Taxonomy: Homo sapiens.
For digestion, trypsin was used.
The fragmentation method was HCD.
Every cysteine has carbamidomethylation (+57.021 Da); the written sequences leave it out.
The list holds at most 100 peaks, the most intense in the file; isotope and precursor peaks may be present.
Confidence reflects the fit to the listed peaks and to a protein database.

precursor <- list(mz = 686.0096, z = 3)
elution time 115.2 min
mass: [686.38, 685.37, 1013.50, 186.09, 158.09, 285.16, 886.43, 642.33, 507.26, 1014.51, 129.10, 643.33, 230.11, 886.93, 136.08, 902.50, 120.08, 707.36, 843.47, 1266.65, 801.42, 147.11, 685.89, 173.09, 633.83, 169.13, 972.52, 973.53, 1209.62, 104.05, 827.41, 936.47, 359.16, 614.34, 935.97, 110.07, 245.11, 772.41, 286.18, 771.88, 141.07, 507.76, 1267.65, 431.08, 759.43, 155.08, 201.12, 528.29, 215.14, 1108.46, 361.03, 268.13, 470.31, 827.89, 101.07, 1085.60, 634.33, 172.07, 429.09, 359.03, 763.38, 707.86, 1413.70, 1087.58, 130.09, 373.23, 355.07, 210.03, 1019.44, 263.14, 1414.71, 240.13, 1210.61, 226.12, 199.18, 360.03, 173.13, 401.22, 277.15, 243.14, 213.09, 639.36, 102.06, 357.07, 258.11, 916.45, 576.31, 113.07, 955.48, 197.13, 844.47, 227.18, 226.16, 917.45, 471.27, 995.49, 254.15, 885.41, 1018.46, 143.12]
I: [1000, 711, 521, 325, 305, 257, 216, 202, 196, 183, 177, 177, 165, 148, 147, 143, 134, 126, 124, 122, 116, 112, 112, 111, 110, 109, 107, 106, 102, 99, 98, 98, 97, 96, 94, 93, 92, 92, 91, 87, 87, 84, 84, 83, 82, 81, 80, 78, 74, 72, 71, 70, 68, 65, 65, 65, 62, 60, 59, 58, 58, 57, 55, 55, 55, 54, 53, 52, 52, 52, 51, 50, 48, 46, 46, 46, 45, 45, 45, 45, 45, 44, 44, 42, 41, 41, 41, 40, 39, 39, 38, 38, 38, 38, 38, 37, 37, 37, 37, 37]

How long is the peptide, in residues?
It has 18 residues.

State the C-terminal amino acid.
Lysine, symbol K.

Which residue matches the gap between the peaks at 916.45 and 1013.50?
Delta = 97.05; match: proline (P) (residue mass 97.05).

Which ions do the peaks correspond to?
147.11 = y1, 801.42 = y6, 401.22 = y6 2+, 916.45 = y7, 1013.50 = y8, 507.26 = y8 2+, 1209.62 = y10, 1266.65 = y11, 633.83 = y11 2+, 1413.70 = y12, 707.36 = y12 2+, 771.88 = y13 2+, 886.43 = y15 2+, 935.97 = y16 2+, 186.09 = b2, 285.16 = b3, 129.10 = y1-H2O, 130.09 = y1-NH3, 995.49 = y8-H2O, 763.38 = y13-NH3 2+, 827.41 = y14-NH3 2+, 268.13 = b3-NH3, 158.09 = a2, 155.08 = GP internal, 169.13 = PV-CO internal, 173.09 = TA internal, 173.13 = VT-CO internal, 197.13 = PV internal, 201.12 = VT internal, 213.09 = PD internal, 230.11 = TQ internal, 254.15 = GPV internal, 258.11 = QE internal, 359.16 = TQE internal, 101.07 = Q immonium, 102.06 = E immonium, 120.08 = F immonium, 136.08 = Y immonium, 507.76 = y8 2+ 13C, 634.33 = y11 2+ 13C, 707.86 = y12 2+ 13C, 886.93 = y15 2+ 13C, 936.47 = y16 2+ 13C, 1014.51 = y8 13C, 1267.65 = y11 13C, 1414.71 = y12 13C

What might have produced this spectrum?
NAVTQEFGPVPDTARYYK
Confidence: very high, 99%

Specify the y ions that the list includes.
y1, y6, y7, y8, y10, y11, y12, y13, y15 and y16.

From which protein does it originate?
Aconitate hydratase, mitochondrial (ACO2, Q99798), residues 634 to 651.

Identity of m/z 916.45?
The annotation at m/z 916.45 is y7, which stands for the last 7 residues (DTARYYK), charge 1+.

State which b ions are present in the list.
b2 and b3.